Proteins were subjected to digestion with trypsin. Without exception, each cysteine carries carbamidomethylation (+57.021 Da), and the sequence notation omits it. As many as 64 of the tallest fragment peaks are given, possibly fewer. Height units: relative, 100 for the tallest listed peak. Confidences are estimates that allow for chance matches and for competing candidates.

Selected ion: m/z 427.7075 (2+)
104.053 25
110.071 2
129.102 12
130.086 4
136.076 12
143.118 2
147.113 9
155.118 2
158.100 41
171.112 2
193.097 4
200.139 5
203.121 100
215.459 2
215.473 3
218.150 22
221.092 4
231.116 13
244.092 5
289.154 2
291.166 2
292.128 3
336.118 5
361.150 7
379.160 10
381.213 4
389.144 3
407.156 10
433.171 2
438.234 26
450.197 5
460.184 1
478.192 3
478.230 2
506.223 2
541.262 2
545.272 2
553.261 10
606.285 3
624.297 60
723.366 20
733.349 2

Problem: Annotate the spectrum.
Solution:
147.113 y1 +K
218.150 y2 +A
381.213 y3 +Y
438.234 y4 +G
553.261 y5 +D
624.297 y6 +A
723.366 y7 +V
231.116 b2 +MV
129.102 y1-H2O
130.086 y1-NH3
200.139 y2-H2O
606.285 y6-H2O
203.121 a2
143.118 int(VA-CO)
171.112 int(VA)
193.097 int(GY-CO)
221.092 int(GY)
244.092 int(ADG)
292.128 int(GYA)
336.118 int(DGY)
407.156 int(ADGY)
104.053 imm. M
136.076 imm. Y

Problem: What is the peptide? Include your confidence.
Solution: MVADGYAK
ID confidence: 99%

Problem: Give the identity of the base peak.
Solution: For m/z 203.121, the assignment is a2: the first 2 residues (MV), charge 1+, minus CO.

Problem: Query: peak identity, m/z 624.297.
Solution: The identity of the m/z 624.297 peak is y6: the last 6 residues (ADGYAK), charge 1+.